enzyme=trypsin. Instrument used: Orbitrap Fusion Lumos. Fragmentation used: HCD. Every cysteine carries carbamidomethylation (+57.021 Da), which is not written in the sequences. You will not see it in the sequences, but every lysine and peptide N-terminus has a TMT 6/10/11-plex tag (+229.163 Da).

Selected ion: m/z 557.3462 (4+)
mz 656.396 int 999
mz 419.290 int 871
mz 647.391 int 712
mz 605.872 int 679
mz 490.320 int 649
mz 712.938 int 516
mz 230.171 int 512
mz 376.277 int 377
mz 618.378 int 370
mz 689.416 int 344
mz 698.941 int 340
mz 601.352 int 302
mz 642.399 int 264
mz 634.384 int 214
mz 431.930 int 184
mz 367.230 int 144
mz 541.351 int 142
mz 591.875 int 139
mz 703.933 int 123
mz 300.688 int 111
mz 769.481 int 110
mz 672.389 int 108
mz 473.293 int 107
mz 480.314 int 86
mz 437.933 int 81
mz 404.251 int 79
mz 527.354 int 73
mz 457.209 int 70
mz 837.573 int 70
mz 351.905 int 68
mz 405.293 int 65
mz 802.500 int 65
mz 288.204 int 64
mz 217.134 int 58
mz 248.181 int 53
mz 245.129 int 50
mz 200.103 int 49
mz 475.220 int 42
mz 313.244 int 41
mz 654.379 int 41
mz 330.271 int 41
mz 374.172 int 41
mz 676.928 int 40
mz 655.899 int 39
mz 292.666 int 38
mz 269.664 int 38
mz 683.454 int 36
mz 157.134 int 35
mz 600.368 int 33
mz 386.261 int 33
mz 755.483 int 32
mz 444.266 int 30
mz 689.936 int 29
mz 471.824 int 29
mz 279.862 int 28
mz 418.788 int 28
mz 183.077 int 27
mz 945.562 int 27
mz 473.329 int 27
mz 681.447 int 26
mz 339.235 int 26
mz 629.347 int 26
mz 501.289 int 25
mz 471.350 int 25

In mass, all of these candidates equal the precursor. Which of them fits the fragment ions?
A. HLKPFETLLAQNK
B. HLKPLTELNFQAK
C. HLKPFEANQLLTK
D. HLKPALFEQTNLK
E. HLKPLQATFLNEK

A, peptide HLKPFETLLAQNK. For the b and y ions, the match counts are 17 for A, 6 for B, 10 for C, 6 for D and 6 for E.

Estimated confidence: 0.99
Peak annotations: 376.277 y1, 490.320 y2, 618.378 y3, 689.416 y4, 802.500 y5, 367.230 b1, 480.314 b2, 837.573 b3, 419.290 b3^2, 279.862 b3^3, 541.351 b5^2, 605.872 b6^2, 404.251 b6^3, 656.396 b7^2, 437.933 b7^3, 712.938 b8^2, 769.481 b9^2, 473.293 y2-NH3, 600.368 y3-H2O, 601.352 y3-NH3, 672.389 y4-NH3, 647.391 b7-H2O^2, 703.933 b8-H2O^2, 339.235 a1, 200.103 internal AQ, 217.134 internal PF-CO, 245.129 internal PF, 374.172 internal PFE, 471.350 internal LK, 475.220 internal PFET, 230.171 intact tag